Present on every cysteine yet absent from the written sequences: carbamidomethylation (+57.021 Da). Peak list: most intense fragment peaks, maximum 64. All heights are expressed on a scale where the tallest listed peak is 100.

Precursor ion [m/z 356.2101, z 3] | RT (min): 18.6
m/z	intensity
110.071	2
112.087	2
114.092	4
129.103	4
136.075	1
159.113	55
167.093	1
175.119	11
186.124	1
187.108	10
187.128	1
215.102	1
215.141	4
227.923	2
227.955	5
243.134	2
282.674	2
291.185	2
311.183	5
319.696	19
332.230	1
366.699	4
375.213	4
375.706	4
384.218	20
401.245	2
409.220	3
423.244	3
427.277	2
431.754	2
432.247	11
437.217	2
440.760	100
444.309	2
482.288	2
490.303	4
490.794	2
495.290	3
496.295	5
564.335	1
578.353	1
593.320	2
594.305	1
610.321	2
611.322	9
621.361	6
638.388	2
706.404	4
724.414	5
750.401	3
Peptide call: SVLEGHLRR
Probability correct: 99%
Also possible: none
Modified residues: none
Formula: C45H79N17O13
Bond coverage: 6 of 8
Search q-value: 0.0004
Precursor neutral mass: 1065.608 Da
Order not fixed by the main ion series: S1-V2, L7-R8
Fragment assignments:
* 110.071 = imm H
* 112.087 = imm R-NH3
* 159.113 = a2
* 175.119 = y1
* 187.108 = b2
* 215.141 = internal LE-CO
* 243.134 = internal LE
* 282.674 = y4-NH3++
* 291.185 = y4++
* 311.183 = y5-NH3++
* 319.696 = y5++
* 375.213 = y6-H2O++
* 375.706 = y6-NH3++
* 384.218 = y6++
* 427.277 = y3-NH3
* 431.754 = y7-H2O++
* 432.247 = y7-NH3++
* 437.217 = internal LEGH
* 440.760 = y7++
* 444.309 = y3
* 564.335 = y4-NH3
* 621.361 = y5-NH3
* 638.388 = y5
* 750.401 = y6-NH3

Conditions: The study covers Mus musculus and Heterocephalus glaber. Sample details: extract: in-gel tryptic digest. Digestion protease: trypsin. Acquisition details: instrument Orbitrap Exploris 480, fragmentation HCD.